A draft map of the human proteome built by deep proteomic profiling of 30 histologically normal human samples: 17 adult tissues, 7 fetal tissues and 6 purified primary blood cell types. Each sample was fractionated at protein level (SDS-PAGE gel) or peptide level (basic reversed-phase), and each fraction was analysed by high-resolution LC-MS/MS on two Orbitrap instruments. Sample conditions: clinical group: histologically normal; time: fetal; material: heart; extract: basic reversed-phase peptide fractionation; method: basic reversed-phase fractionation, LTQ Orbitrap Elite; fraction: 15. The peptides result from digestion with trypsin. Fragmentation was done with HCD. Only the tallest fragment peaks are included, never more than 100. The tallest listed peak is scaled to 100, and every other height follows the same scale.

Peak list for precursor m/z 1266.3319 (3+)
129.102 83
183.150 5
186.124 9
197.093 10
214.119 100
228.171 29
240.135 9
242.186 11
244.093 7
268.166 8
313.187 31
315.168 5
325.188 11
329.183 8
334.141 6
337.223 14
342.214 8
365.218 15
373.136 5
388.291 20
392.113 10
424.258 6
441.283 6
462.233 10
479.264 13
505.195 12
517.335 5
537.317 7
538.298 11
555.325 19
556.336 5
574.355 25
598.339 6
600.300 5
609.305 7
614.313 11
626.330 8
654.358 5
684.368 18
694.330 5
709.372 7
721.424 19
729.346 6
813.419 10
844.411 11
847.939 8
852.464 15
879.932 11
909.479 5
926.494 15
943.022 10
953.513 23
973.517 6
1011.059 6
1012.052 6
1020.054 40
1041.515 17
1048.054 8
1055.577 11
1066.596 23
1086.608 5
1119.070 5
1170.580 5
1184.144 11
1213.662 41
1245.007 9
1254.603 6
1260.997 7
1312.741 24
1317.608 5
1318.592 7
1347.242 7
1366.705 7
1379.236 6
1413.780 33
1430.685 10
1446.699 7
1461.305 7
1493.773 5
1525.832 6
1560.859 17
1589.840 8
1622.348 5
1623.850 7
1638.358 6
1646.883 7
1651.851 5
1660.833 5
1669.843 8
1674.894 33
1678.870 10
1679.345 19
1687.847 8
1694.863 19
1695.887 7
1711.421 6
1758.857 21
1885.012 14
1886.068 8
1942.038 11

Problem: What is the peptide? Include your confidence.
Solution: VNVKNEEIDEM[+15.9949]IKEAPGPINFTVFLTMFGEKLK
How sure: fairly confident, 90%
Alternatives: n/a

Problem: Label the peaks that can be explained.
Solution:
  129.102 y1-H2O+
  186.124 a2+
  197.093 b2-NH3+
  214.119 b2+
  228.171 int(VK)
  242.186 y2-H2O+
  244.093 int(NE)
  268.166 int(GPI)
  313.187 b3+
  315.168 int(GEK)
  325.188 int(PIN)
  329.183 int(KEA)
  334.141 int(FGE)
  342.214 int(NVK)
  365.218 int(PGPI)
  373.136 int(NEE)
  388.291 y3+
  392.113 int(DEM[+15.9949])
  424.258 b4-NH3+
  441.283 b4+
  462.233 int(NFTV)
  479.264 int(PGPIN)
  505.195 int(IDEM[+15.9949])
  517.335 y4+
  537.317 b5-H2O+
  538.298 b5-NH3+
  555.325 b5+
  574.355 y5+
  626.330 int(PGPINF)
  684.368 b6+
  721.424 y6+
  844.411 b14++
  852.464 y7+
  879.932 b15++
  926.494 b8+
  943.022 y16++
  953.513 y8+
  1011.059 y18-H2O++
  1020.054 y18++
  1041.515 b9+
  1055.577 y19++
  1066.596 y9+
  1119.070 b20++
  1184.144 y21++
  1213.662 y10+
  1312.741 y11+
  1317.608 b11+
  1413.780 y12+
  1430.685 b12+
  1560.859 y13+
  1674.894 y14+
  1694.863 b15-CH4SO+
  1758.857 b15+
  1942.038 y17+

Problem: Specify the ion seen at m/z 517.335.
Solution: That's y4+ at m/z 517.335, in other words the last 4 residues (EKLK), charge 1+.

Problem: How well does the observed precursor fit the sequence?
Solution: Calculated m/z 1266.3229 implies an error of +7.1 ppm.

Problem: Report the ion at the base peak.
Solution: The peak at m/z 214.119 comes from b2+, that is, the first 2 residues (VN), charge 1+.